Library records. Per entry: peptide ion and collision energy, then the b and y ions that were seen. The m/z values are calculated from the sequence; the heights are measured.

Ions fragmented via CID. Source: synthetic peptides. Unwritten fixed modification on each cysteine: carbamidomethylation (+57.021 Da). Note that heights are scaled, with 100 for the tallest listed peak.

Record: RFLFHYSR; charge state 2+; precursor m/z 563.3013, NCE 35
175.119	22	y1
262.151	8	y2
281.640	2	y4++
282.668	1	b4++
304.177	6	b2
351.198	34	b5++
355.174	5	y5++
411.716	3	y6++
417.261	16	b3
425.214	18	y3
432.729	16	b6++
476.245	28	b7++
485.251	21	y7++
564.329	3	b4
701.388	70	b5
709.342	34	y5
822.426	47	y6
864.452	26	b6
951.484	48	b7
969.494	100	y7

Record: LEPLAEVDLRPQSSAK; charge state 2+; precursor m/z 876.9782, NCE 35
305.182	1	y3
340.187	1	b3
392.214	1	y4
443.759	1	y8++
453.271	1	b4
501.272	6	y9++
520.273	1	y5
524.308	3	b5
550.807	1	y10++
615.328	1	y11++
617.325	16	y6
617.346	16	b11++
650.846	4	y12++
653.350	4	b6
681.375	1	b12++
707.388	2	y13++
752.419	3	b7
755.915	100	y14++
768.407	1	b14++
773.426	8	y7
803.925	1	b15++
820.436	4	y15++
867.446	13	b8
886.510	32	y8
980.530	1	b9
1001.537	14	y9
1100.606	10	y10
1136.631	16	b10
1229.648	12	y11
1233.684	1	b11
1300.686	9	y12
1361.742	2	b12
1413.770	1	y13
1448.774	1	b13
1510.822	5	y14
1535.806	1	b14
1606.844	2	b15
1639.865	1	y15

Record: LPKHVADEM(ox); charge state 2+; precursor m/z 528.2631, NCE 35
166.053	18	y1
211.144	6	b2
288.187	1	b5++
295.096	26	y2
339.239	23	b3
381.219	10	b7++
410.123	17	y3
423.195	16	y7++
445.740	31	b8++
471.721	100	y8++
476.298	5	b4
481.160	56	y4
575.366	71	b5
580.228	10	y5
646.404	26	b6
717.287	47	y6
761.430	68	b7
845.382	8	y7
890.473	32	b8
942.435	6	y8

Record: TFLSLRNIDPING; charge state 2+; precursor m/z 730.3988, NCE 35
249.123	3	b2
303.166	1	y3
362.207	2	b3
400.219	53	y4
416.737	1	b7++
449.239	1	b4
473.279	1	b8++
506.283	1	y9++
515.246	32	y5
530.793	2	b9++
549.799	3	y10++
562.324	2	b5
579.319	10	b10++
606.341	13	y11++
628.330	4	y6
635.861	25	b11++
692.883	31	b12++
718.425	7	b6
742.373	2	y7
832.468	3	b7
898.474	9	y8
945.552	54	b8
1011.558	3	y9
1060.579	100	b9
1098.590	8	y10
1157.631	3	b10
1211.674	4	y11
1270.715	27	b11